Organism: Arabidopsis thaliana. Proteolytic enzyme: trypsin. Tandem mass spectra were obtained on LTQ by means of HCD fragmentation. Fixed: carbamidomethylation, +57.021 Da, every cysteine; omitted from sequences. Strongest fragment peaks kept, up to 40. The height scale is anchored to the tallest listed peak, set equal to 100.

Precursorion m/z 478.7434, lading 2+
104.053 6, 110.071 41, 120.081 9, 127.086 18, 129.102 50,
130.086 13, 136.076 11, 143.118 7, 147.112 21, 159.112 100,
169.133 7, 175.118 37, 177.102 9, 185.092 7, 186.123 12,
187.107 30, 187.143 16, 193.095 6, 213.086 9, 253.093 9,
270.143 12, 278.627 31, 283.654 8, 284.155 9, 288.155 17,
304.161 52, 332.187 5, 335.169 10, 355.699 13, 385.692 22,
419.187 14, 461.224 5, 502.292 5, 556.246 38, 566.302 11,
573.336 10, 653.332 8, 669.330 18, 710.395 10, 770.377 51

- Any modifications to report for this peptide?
  None to report.

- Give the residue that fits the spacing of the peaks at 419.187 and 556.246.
  That is a gap of 137.059, so it matches histidine (H) (residue mass 137.059).

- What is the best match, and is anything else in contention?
  SVTLHDER - very high

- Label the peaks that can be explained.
  159.112 is a2+, 304.161 is y2+, 770.377 is y6+, 110.071 is imm H, 556.246 is y4+, 175.118 is y1+, 278.627 is y4++, 187.107 is b2+, 385.692 is y6++, 669.330 is y5+, 288.155 is b3+, 419.187 is y3+, 270.143 is b3-H2O+, 335.169 is y5++, 253.093 is int(HD)

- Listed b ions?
  b2 and b3.

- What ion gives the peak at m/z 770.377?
  The peak at m/z 770.377 is the ion y6+, which here means the last 6 residues (TLHDER), charge 1+.

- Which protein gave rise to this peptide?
  Ubiquitin-activating enzyme E1 1 (UBA1, P93028), residues 121 to 128; number of other genes with the same peptide: 2.

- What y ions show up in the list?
  y1, y2, y3, y4, y5 and y6.